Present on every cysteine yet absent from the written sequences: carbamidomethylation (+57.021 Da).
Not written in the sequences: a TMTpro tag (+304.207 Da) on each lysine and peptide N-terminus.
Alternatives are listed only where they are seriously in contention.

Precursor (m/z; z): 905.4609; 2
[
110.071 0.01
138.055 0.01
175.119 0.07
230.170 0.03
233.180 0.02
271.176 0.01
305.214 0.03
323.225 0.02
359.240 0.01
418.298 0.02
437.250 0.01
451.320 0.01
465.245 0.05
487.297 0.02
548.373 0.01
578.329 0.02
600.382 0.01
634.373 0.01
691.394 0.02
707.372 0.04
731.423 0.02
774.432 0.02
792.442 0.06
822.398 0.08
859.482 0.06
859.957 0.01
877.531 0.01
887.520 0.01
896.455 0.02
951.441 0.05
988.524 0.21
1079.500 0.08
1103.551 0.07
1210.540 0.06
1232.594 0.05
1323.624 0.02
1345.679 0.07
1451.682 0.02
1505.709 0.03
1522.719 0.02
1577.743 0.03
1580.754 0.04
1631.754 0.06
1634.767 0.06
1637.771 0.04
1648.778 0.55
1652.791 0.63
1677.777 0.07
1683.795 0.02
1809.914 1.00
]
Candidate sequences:
1) CLEDEQMLQAIR (confidence 99%)
Error: -0.7 ppm
Bond coverage: 11 of 11
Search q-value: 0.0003
From protein: Myotubularin related protein 7 (Mtmr7, A0A8I6GGY0)
Protein positions: 240-251
Stretches of unproven order: none
Identified fragments: y1+ 175.119, y2-NH3+ 271.176, whole tag 305.214, y3+ 359.240, a1+ 437.250, b1+ 465.245, y4+ 487.297, b2+ 578.329, y5+ 600.382, b3+ 707.372, y6+ 731.423, b4+ 822.398, y7+ 859.482, precursor-H2O++ 896.455, b5+ 951.441, y8+ 988.524, b6+ 1079.500, y9+ 1103.551, b7+ 1210.540, y10+ 1232.594, b8+ 1323.624, y11+ 1345.679, b9+ 1451.682, b10+ 1522.719, precursor+ 1809.914

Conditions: Organism(s): Rattus norvegicus. Experimental condition: material: hippocampus; time: young adult (8 weeks old at start); tmt mix: ethanol gavage and water gavage rats; fraction: 15. Enzyme: trypsin. Instrument used: Q Exactive HF.